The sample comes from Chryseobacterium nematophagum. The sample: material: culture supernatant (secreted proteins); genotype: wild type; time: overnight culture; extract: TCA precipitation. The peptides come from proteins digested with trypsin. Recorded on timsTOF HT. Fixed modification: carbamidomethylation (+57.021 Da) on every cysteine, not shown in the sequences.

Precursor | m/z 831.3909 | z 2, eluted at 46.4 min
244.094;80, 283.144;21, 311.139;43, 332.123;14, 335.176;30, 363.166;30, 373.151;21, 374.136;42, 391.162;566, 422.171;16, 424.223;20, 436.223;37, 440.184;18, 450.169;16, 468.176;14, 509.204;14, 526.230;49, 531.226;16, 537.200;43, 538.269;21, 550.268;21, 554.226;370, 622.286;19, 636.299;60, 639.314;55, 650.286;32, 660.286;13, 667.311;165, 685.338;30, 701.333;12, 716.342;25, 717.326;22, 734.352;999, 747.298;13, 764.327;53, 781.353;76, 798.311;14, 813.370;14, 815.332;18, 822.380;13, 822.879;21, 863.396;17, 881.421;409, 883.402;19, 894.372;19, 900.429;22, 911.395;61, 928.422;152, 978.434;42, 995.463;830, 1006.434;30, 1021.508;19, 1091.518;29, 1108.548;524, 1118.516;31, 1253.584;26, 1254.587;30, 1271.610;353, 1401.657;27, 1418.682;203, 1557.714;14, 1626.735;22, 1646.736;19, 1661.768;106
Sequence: NEFYINFPSNTMGK
P(correct): 99%
Other contenders: -
Theoretical neutral mass: 1660.7555 Da; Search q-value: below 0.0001; From protein: T9SS C-terminal target domain-containing protein (D1632_13320, A0A3M7L755); Species: Chryseobacterium nematophagum; Order not shown by the fragments: N1-E2, P8-S9, M12-K14
Peak annotations: b2 = 244.094, int FY-CO = 283.144, int FY = 311.139, y3 = 335.176, a3 = 363.166, b3-H2O = 373.151, b3-NH3 = 374.136, b3 = 391.162, int EFY-H2O = 422.171, int FYI = 424.223, y4 = 436.223, int EFY = 440.184, a4 = 526.230, int PSNTM = 531.226, b4-NH3 = 537.200, int FYIN = 538.269, y5 = 550.268, b4 = 554.226, a5 = 639.314, b5-NH3 = 650.286, b5 = 667.311, y12-NH3²⁺ = 701.333, y7-H2O = 716.342, y7-NH3 = 717.326, y7 = 734.352, b6-NH3 = 764.327, b6 = 781.353, precursor-H2O²⁺ = 822.380, precursor-NH3²⁺ = 822.879, y8 = 881.421, a7 = 900.429, b7-NH3 = 911.395, b7 = 928.422, y9-NH3 = 978.434, y9 = 995.463, y10-NH3 = 1091.518, y10 = 1108.548, y11-NH3 = 1254.587, y11 = 1271.610, y12-NH3 = 1401.657, y12 = 1418.682, precursor = 1661.768